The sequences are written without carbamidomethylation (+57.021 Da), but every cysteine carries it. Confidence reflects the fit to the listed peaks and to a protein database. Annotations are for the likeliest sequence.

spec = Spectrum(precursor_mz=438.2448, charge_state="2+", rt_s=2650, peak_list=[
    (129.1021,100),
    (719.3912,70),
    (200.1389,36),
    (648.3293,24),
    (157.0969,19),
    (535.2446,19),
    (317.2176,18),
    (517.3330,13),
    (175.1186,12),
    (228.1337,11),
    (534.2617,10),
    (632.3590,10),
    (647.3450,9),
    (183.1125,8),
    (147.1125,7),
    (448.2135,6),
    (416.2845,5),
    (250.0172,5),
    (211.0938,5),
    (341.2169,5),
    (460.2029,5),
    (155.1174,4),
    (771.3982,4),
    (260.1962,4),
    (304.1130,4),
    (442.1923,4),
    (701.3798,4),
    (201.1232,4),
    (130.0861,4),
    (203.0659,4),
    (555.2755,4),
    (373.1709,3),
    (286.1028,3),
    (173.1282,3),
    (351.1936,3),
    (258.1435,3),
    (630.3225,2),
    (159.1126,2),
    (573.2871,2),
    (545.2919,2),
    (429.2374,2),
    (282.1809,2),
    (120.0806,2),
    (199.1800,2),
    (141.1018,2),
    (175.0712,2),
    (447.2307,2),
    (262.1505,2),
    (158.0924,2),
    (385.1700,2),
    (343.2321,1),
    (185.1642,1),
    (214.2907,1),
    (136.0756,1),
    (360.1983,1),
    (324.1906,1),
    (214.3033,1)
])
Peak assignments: [(147.1125, "y1+"), (260.1962, "y2+"), (317.2176, "y3+"), (416.2845, "y4+"), (517.3330, "y5+"), (632.3590, "y6+"), (719.3912, "y7+"), (360.1983, "y7++"), (157.0969, "b2+"), (460.2029, "b5+"), (130.0861, "y1-NH3+"), (701.3798, "y7-H2O+"), (351.1936, "y7-H2O++"), (442.1923, "b5-H2O+"), (129.1021, "a2+"), (429.2374, "precursor-H2O++"), (173.1282, "internal TV-CO"), (175.0712, "internal SD-CO"), (183.1125, "internal TV-H2O"), (201.1232, "internal TV"), (203.0659, "internal SD"), (258.1435, "internal TVG"), (286.1028, "internal SDT-H2O"), (304.1130, "internal SDT"), (373.1709, "internal DTVG")]
Sequences that fit:
- GVSDTVGLK | confident
Elemental formula: C37H66N10O14
Error: -1.1 ppm
Neutral mass: 874.475 Da
Stretches of unproven order: G1-V2

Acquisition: enzyme=trypsin. Instrument of acquisition: Q Exactive HF.